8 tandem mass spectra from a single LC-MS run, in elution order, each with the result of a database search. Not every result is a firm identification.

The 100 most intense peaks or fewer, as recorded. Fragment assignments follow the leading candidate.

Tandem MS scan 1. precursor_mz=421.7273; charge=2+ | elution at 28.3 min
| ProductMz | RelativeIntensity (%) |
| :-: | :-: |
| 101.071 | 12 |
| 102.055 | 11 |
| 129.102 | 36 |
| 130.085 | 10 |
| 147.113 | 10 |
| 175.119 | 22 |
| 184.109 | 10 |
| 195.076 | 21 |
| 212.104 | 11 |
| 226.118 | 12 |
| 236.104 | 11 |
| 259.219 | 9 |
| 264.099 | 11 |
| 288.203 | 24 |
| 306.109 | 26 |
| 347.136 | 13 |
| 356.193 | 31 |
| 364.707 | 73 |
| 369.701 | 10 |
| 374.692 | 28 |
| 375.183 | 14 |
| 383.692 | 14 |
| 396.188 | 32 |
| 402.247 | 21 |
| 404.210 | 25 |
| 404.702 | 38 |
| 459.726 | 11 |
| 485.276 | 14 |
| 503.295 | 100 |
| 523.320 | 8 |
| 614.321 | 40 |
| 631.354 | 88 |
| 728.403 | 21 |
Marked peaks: 175.119: y(1)+ +R, 288.203: y(2)+ +L, 402.247: y(3)+ +N, 503.295: y(4)+ +T, 631.354: y(5)+ +Q, 728.403: y(6)+ +P, 364.707: y(6)++, 212.104: b(2)+ +NP, 614.321: y(5)-NH3+, 356.193: y(6)-NH3++, 195.076: b(2)-NH3+, 184.109: a(2)+, 226.118: PQ internal, 101.071: immonium Q
Plausible peptides:
#1 NPQTNLR - 0.99
Intensity explained: 60%
Bonds covered: 6 of 6

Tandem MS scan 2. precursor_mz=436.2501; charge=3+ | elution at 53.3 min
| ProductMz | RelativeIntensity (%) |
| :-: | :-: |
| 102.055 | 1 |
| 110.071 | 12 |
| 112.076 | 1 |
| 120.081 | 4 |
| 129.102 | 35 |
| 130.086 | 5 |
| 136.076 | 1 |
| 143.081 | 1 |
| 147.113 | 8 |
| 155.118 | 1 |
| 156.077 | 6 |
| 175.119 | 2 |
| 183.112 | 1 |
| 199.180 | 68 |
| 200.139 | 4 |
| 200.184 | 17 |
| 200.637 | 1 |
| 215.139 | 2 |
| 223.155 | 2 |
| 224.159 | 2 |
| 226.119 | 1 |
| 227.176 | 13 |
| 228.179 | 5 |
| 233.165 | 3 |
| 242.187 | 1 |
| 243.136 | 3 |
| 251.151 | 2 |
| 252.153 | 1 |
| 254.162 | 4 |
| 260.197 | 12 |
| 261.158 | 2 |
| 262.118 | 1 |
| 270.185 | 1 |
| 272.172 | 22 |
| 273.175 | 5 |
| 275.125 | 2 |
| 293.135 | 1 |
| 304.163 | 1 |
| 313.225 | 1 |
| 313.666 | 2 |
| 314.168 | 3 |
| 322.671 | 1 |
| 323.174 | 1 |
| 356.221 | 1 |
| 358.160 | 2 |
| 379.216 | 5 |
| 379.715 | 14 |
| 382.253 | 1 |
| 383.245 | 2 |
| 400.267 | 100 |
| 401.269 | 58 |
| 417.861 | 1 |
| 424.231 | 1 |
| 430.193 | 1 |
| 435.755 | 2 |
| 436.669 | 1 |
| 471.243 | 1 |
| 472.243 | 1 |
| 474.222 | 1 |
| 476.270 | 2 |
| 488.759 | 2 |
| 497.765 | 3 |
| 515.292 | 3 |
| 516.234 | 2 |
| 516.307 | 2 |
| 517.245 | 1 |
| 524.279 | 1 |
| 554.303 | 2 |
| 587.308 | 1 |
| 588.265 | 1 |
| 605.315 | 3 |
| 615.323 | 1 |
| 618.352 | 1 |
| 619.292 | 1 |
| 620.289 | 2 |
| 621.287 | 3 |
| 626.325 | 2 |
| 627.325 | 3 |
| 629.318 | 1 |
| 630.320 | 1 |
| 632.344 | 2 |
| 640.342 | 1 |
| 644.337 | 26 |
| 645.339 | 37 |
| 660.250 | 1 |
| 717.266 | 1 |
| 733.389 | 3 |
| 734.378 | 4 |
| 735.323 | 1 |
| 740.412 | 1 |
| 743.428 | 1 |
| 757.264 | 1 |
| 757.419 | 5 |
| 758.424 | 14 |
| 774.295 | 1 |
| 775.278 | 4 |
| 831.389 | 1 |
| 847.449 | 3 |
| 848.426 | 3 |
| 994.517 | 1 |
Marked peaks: 147.113: y(1)+ +K, 260.197: y(2)+ +I, 476.270: y(4)+ +TD, 605.315: y(5)+ +E, 847.449: y(7)+ +NK, 424.231: y(7)++, 994.517: y(8)+ +F, 497.765: y(8)++, 554.303: y(9)++ +L, 618.352: y(10)++ +K, 200.139: b(2)+ +AK, 313.225: b(3)+ +L, 524.279: b(9)++, 129.102: y(1)-H2O+, 130.086: y(1)-NH3+, 242.187: y(2)-H2O+, 587.308: y(5)-H2O+, 488.759: y(8)-H2O++, 183.112: b(2)-NH3+, 102.055: immonium E, 120.081: immonium F
Plausible peptides:
#1 AKLFNKETDIK - 0.90
Intensity explained: 15%
Bonds covered: 8 of 10

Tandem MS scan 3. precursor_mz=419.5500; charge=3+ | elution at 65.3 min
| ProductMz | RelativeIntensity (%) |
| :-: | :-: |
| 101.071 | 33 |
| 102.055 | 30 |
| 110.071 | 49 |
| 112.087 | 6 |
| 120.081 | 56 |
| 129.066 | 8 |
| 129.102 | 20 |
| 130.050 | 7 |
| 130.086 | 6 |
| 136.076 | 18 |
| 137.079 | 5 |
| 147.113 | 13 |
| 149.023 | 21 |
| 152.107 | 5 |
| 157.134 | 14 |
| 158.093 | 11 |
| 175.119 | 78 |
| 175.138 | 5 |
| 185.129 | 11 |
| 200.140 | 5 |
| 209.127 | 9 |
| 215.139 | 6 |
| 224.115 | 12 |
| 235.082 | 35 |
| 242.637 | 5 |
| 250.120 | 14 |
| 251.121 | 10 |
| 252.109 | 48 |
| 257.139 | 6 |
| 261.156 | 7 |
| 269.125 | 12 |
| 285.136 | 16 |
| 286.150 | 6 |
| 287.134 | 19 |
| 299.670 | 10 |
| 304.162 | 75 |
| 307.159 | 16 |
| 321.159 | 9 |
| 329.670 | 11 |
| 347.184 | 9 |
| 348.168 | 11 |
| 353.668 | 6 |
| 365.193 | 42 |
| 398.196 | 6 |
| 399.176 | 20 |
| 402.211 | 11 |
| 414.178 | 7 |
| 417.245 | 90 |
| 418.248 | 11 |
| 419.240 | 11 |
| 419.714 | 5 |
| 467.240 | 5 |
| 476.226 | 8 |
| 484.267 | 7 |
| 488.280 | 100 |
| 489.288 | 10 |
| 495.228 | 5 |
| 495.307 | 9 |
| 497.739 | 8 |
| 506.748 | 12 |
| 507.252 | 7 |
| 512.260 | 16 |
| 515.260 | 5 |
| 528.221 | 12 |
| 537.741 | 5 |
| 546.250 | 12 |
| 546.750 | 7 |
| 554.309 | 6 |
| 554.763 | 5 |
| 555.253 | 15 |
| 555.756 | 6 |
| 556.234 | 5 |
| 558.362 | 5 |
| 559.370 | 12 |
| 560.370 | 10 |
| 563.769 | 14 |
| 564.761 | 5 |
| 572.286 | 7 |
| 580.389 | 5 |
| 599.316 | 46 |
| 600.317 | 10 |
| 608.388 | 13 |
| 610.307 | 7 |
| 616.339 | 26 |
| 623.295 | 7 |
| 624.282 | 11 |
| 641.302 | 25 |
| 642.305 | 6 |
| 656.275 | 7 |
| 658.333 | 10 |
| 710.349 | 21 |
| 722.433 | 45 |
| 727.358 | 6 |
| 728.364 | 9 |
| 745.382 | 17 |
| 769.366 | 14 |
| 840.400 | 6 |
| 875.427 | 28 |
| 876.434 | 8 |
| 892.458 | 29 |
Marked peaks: 175.119: y(1)+ +R, 304.162: y(2)+ +E, 417.245: y(3)+ +I, 209.127: y(3)++, 488.280: y(4)+ +A, 616.339: y(5)+ +Q, 745.382: y(6)+ +E, 892.458: y(7)+ +F, 515.260: y(8)++ +H, 572.286: y(9)++ +N, 365.193: b(3)+ +LNH, 512.260: b(4)+ +F, 641.302: b(5)+ +E, 321.159: b(5)++, 769.366: b(6)+ +Q, 840.400: b(7)+ +A, 158.093: y(1)-NH3+, 286.150: y(2)-H2O+, 287.134: y(2)-NH3+, 599.316: y(5)-NH3+, 299.670: y(5)-H2O++, 728.364: y(6)-NH3+, 875.427: y(7)-NH3+, 506.748: y(8)-NH3++, 563.769: y(9)-NH3++, 347.184: b(3)-H2O+, 348.168: b(3)-NH3+, 495.228: b(4)-NH3+, 623.295: b(5)-H2O+, 624.282: b(5)-NH3+, 200.140: a(2)+, 484.267: a(4)+, 157.134: AI-CO internal, 185.129: AI internal, 224.115: NH-CO internal, 252.109: NH internal, 257.139: HF-CO internal, 285.136: HF internal, 399.176: NHF internal, 414.178: HFE internal, 528.221: NHFE internal, 101.071: immonium Q, 102.055: immonium E, 110.071: immonium H, 112.087: immonium R-NH3, 120.081: immonium F, 418.248: y(3)+ M+1, 507.252: y(8)-NH3++ M+1, 600.317: y(5)-NH3+ M+1, 642.305: b(5)+ M+1, 876.434: y(7)-NH3+ M+1
Plausible peptides:
#1 LNHFEQAIER - 0.99
Intensity explained: 69%
Bonds covered: 9 of 9

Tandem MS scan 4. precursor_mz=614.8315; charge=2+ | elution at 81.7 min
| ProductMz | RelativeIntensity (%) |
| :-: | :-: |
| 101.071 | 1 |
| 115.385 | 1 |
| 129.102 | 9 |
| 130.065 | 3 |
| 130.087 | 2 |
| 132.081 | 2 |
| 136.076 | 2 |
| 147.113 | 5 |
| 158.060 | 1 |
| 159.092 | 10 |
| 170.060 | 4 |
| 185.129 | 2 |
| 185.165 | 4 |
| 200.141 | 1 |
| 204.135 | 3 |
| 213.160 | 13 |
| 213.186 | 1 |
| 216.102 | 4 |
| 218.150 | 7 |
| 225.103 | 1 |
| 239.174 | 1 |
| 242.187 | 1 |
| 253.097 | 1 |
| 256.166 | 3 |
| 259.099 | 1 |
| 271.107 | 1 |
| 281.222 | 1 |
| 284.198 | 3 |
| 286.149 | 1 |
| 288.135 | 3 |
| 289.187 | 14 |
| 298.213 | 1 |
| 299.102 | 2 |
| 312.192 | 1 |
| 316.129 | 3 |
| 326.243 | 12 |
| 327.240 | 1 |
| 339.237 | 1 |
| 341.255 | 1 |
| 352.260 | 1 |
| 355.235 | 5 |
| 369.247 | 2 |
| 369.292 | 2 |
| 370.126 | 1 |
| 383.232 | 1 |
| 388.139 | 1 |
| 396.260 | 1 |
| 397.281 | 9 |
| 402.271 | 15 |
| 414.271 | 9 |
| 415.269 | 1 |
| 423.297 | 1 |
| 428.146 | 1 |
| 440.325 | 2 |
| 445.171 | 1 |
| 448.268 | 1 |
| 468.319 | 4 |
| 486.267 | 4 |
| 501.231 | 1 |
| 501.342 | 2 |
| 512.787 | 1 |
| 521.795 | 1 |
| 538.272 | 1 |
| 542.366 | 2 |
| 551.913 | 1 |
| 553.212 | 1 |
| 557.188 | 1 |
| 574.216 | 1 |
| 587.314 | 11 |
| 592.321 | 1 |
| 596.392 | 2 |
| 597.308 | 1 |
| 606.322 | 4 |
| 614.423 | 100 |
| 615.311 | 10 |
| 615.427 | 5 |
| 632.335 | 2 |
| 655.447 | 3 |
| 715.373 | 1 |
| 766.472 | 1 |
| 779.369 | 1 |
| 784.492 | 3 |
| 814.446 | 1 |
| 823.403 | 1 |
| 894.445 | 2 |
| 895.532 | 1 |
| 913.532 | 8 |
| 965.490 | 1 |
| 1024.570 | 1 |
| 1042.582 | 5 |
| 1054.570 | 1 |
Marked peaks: 147.113: y(1)+ +K, 204.135: y(2)+ +G, 414.271: y(4)+ +PL, 542.366: y(5)+ +K, 655.447: y(6)+ +L, 784.492: y(7)+ +E, 913.532: y(8)+ +E, 1042.582: y(9)+ +E, 521.795: y(9)++, 316.129: b(2)+ +WE, 445.171: b(3)+ +E, 574.216: b(4)+ +E, 129.102: y(1)-H2O+, 130.087: y(1)-NH3+, 396.260: y(4)-H2O+, 766.472: y(7)-H2O+, 895.532: y(8)-H2O+, 448.268: y(8)-H2O++, 1024.570: y(9)-H2O+, 512.787: y(9)-H2O++, 894.445: b(7)-H2O+, 288.135: a(2)+, 606.322: p-NH3++, 339.237: LKP internal, 159.092: immonium W
Plausible peptides:
#1 WEEELKPLGK - 0.99
Intensity explained: 22%
Bonds covered: 8 of 9

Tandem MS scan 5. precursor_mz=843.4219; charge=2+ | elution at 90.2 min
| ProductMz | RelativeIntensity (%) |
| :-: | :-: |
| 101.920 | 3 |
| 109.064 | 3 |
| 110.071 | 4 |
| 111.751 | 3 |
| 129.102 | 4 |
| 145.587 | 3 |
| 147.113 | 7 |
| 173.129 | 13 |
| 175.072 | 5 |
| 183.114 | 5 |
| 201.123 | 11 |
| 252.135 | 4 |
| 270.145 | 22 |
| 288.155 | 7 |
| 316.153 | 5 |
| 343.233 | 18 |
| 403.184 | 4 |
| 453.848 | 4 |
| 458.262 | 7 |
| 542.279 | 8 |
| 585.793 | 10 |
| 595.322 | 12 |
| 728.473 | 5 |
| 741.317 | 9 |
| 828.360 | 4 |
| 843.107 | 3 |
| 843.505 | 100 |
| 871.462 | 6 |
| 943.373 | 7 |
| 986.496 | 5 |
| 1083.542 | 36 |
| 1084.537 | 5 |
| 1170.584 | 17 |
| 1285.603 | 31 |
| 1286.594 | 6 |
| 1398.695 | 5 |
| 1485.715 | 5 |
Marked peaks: 147.113: y(1)+ +K, 343.233: y(3)+ +PV, 458.262: y(4)+ +D, 595.322: y(5)+ +H, 871.462: y(7)+ +YL, 986.496: y(8)+ +D, 1083.542: y(9)+ +P, 542.279: y(9)++, 1170.584: y(10)+ +S, 585.793: y(10)++, 1285.603: y(11)+ +D, 1398.695: y(12)+ +L, 1485.715: y(13)+ +S, 201.123: b(2)+ +LS, 288.155: b(3)+ +S, 129.102: y(1)-H2O+, 183.114: b(2)-H2O+, 270.145: b(3)-H2O+, 173.129: a(2)+, 175.072: SS internal, 316.153: SLD internal, 403.184: SSLD internal, 741.317: PDYLHD internal, 110.071: immonium H, 1084.537: y(9)+ M+1
Plausible peptides:
#1 LSSLDSPDYLHDPVK - 0.99
Intensity explained: 64%
Bonds covered: 11 of 14

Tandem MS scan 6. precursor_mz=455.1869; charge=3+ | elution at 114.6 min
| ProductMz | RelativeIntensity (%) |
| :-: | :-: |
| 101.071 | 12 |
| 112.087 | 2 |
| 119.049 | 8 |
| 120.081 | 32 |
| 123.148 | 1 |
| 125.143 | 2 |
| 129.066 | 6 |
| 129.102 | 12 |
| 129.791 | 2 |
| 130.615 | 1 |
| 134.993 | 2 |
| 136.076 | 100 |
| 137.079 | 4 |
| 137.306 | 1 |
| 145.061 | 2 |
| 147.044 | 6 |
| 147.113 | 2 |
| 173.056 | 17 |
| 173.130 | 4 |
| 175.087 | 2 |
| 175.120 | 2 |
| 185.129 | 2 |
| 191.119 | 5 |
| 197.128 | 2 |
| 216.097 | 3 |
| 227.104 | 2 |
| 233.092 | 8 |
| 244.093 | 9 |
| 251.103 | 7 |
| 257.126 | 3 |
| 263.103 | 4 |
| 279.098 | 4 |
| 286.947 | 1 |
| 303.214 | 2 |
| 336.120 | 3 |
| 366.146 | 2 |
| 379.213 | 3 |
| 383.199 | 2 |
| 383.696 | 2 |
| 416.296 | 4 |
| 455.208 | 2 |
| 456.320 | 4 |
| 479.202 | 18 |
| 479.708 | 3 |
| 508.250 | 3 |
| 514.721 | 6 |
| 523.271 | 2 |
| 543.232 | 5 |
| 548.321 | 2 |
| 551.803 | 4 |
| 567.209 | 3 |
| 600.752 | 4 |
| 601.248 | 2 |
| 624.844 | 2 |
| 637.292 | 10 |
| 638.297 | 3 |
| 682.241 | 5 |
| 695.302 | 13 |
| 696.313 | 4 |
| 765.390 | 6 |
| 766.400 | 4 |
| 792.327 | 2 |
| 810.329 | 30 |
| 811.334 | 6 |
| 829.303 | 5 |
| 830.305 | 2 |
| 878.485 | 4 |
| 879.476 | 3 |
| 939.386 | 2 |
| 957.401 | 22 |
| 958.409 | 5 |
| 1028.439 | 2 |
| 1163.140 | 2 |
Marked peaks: nothing assigned
Plausible peptides: unidentified

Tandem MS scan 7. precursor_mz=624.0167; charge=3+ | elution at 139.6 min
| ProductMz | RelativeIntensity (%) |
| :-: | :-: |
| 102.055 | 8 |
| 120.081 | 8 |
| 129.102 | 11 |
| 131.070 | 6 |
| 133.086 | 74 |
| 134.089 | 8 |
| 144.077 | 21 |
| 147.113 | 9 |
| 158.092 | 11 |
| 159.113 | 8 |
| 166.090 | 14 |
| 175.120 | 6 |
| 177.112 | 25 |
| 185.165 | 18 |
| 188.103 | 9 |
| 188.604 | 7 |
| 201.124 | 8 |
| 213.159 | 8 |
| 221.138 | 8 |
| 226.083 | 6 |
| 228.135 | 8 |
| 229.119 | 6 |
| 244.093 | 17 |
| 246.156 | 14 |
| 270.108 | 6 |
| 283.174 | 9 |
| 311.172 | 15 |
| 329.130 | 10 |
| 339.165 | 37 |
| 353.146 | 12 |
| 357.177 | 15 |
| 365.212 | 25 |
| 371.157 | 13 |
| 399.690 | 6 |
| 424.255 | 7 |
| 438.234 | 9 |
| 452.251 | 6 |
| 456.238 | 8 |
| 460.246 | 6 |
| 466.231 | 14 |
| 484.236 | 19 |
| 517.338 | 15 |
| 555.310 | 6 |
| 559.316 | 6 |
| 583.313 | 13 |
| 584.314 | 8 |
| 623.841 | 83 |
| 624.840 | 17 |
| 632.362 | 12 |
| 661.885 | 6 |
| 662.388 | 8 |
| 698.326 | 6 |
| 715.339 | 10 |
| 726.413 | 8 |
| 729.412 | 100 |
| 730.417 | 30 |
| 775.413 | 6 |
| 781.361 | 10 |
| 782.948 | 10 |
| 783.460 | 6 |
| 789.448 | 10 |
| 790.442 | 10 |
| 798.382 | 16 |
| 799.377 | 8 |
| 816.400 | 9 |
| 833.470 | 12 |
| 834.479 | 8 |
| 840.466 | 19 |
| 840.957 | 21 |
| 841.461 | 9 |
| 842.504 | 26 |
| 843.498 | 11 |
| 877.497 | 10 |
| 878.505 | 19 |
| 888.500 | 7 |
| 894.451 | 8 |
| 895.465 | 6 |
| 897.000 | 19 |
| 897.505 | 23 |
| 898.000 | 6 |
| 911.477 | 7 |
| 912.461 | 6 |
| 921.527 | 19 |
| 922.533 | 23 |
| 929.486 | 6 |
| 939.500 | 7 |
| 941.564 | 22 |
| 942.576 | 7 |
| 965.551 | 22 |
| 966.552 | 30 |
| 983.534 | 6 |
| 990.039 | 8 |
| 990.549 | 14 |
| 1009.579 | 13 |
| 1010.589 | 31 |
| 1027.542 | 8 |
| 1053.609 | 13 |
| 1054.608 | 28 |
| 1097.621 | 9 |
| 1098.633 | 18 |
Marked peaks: 147.113: y(1)+ +K, 517.338: y(5)+, 632.362: y(6)+ +D, 729.412: y(7)+ +P, 365.212: y(7)++, 842.504: y(8)+ +L, 941.564: y(9)+ +V, 244.093: b(2)+ +EN, 357.177: b(3)+ +I, 715.339: b(6)+ +INM, 816.400: b(7)+ +T, 929.486: b(8)+ +I, 129.102: y(1)-H2O+, 226.083: b(2)-H2O+, 339.165: b(3)-H2O+, 452.251: b(4)-H2O+, 698.326: b(6)-NH3+, 798.382: b(7)-H2O+, 911.477: b(8)-H2O+, 912.461: b(8)-NH3+, 102.055: a(1)+, 270.108: PDG internal, 371.157: PDGT internal, 583.313: PDGTIV internal, 584.314: PDGTIV internal M+1, 730.417: y(7)+ M+1, 942.576: y(9)+ M+1
Plausible peptides:
#1 ENIINMTIVLPDGTIVK - 0.99
Intensity explained: 31%
Bonds covered: 10 of 16

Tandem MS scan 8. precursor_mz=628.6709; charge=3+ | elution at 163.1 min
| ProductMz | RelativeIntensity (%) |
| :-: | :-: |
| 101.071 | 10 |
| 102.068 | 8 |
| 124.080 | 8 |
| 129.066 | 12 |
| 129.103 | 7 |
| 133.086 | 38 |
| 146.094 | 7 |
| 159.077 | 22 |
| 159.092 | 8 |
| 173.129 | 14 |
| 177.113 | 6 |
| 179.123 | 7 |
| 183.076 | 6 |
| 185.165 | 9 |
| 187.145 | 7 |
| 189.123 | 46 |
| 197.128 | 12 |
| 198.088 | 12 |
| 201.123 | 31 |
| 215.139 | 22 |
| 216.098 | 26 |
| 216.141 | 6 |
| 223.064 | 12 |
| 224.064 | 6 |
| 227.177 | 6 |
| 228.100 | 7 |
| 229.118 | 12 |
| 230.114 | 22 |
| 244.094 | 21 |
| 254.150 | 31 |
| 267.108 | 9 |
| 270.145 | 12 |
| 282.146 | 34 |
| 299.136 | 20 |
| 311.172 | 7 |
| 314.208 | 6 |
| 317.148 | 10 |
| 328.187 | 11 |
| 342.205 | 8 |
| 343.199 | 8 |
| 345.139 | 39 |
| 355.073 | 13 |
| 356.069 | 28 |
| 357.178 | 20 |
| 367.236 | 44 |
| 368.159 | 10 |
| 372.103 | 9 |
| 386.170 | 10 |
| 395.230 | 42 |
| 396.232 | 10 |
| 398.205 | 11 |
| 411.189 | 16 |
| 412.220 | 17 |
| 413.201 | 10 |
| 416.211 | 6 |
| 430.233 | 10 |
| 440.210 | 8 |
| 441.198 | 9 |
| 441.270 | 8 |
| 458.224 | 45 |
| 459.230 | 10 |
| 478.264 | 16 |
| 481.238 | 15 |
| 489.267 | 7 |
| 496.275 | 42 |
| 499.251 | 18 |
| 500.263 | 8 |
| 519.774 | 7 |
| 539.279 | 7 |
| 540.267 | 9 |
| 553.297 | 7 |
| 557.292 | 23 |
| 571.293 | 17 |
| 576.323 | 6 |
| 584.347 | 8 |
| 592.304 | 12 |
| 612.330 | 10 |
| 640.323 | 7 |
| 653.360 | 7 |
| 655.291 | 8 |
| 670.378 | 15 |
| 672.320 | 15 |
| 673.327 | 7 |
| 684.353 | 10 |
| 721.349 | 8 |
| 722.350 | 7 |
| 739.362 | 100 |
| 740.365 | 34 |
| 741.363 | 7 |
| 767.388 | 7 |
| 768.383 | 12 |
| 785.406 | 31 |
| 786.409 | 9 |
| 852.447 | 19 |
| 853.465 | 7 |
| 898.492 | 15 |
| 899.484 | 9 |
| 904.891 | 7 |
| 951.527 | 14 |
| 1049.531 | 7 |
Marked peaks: 189.123: y(2)+ +LG, 592.304: y(7)+, 183.076: b(2)+ +(pyro)-QA, 282.146: b(3)+ +V, 395.230: b(4)+ +I, 496.275: b(5)+ +T, 739.362: b(7)+ +NE, 852.447: b(8)+ +L, 951.527: b(9)+ +V, 416.211: y(5)-H2O+, 478.264: b(5)-H2O+, 721.349: b(7)-H2O+, 1049.531: b(10)-NH3+, 254.150: a(3)+, 367.236: a(4)+, 198.088: GAS-H2O internal, 216.098: GAS internal, 230.114: TGA internal, 314.208: VIT internal, 317.148: TGAS internal, 328.187: LVD internal, 342.205: ELV internal, 343.199: ITGA internal, 345.139: TNE internal, 357.178: NEL internal, 441.270: LVDI internal, 458.224: ITNE internal, 101.071: immonium Q, 396.232: b(4)+ M+1, 459.230: ITNE internal M+1, 722.350: b(7)-H2O+ M+1, 740.365: b(7)+ M+1, 741.363: b(7)+ M+2
Plausible peptides:
#1 (pyro)-QAVITNELVDIITGASSLG - 0.99
Intensity explained: 48%
Bonds covered: 9 of 18

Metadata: The sample was taken from Saccharomyces cerevisiae. Sample details: material: mitochondria. The protease used was trypsin. Instrument = Orbitrap Exploris 480.